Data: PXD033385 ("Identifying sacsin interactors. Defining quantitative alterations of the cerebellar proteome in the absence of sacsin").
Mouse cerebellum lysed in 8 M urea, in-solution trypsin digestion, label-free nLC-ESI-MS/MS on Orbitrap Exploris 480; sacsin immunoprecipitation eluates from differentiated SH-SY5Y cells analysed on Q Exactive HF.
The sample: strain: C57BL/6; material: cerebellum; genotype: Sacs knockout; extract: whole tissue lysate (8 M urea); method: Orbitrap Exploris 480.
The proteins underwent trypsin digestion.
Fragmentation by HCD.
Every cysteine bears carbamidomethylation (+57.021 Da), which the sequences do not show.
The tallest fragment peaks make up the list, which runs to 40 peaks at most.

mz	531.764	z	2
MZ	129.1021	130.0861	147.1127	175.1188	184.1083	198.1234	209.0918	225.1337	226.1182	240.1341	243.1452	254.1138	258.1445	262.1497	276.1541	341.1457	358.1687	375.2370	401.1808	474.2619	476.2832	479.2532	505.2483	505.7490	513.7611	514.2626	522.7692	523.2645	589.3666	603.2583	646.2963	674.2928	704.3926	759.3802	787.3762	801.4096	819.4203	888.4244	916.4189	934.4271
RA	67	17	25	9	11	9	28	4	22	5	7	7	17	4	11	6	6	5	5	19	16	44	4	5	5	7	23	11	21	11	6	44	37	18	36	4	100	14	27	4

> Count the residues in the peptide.
Residue count: 9.

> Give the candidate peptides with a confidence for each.
REDMAALEK (confidence 99%)

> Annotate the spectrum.
| m/z | ion |
|---|---|
| 129.10 | y1-H2O |
| 130.09 | y1-NH3 |
| 147.11 | y1 |
| 258.14 | y2-H2O |
| 276.15 | y2 |
| 401.18 | b3 |
| 603.26 | b5 |
| 646.30 | a6 |
| 674.29 | b6 |
| 759.38 | a7 |
| 787.38 | b7 |
| 888.42 | a8 |
| 916.42 | b8 |

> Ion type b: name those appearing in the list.
b3, b5, b6, b7 and b8.

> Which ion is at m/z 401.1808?
m/z 401.1808 corresponds to b3, i.e. the first 3 residues (RED), charge 1+.